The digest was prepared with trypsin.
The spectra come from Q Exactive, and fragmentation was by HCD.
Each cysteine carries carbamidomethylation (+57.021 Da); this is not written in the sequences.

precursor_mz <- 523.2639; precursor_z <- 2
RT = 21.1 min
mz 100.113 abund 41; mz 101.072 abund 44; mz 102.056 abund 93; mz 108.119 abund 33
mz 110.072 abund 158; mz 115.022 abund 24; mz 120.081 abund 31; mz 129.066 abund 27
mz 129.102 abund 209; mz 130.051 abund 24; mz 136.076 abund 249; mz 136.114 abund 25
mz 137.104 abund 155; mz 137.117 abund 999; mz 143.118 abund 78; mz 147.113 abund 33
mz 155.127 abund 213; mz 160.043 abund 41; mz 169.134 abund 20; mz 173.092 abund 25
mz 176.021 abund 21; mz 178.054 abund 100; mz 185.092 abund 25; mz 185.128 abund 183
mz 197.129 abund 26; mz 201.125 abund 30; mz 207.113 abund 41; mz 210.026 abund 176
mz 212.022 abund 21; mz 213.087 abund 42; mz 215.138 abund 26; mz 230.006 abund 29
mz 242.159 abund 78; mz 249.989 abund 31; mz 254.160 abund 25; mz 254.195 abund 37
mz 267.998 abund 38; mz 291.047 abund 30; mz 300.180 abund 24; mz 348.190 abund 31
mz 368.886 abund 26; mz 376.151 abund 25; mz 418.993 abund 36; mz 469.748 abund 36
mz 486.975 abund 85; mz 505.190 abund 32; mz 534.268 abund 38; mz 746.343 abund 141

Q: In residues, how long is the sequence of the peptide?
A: The peptide has 8 residues.

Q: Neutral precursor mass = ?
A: The neutral mass is 1044.513 Da, from (m/z − 1.00728) × 2.

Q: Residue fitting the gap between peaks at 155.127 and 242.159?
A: The gap is 87.032, which matches serine (S), residue mass 87.032.

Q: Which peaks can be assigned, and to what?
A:
  155.127 y1
  242.159 y2
  534.268 y4
  746.343 y6
  300.180 b2
  137.117 y1-H2O
  102.056 immonium E
  136.076 immonium Y

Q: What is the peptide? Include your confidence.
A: K[+8.0142]YPDYESK[+8.0142] (very strong)

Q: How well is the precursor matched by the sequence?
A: We calculate m/z 523.2622, so the error is +3.2 ppm.

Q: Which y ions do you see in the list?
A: y1, y2, y4 and y6.